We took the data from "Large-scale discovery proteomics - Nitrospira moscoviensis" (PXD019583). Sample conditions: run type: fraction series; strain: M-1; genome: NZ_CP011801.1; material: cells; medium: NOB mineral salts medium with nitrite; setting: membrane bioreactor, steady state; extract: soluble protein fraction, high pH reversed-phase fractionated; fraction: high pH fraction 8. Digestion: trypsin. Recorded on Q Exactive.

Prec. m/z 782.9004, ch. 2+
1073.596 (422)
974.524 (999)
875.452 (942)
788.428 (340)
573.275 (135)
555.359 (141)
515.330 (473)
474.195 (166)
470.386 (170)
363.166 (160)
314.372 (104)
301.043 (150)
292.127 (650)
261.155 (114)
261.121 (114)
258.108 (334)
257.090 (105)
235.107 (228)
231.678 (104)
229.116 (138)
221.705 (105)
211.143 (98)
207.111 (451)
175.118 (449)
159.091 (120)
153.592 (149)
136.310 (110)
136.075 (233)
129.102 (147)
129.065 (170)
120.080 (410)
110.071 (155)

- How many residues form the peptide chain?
  15 residues.

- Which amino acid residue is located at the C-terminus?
  It is arginine (R).

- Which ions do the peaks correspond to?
  120.08: immonium F
129.07: int GA
175.12: y1
207.11: a2
229.12: int EV
235.11: b2
258.11: int GAE
292.13: b3
363.17: b4
474.20: b5-18
515.33: y4
573.28: b6-18
788.43: y7
875.45: y8
974.52: y9
1073.60: y10

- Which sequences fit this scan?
  SFGAEVVSSADLVQR
Chance of being right: 0.99

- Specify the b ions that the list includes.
  b2, b3 and b4.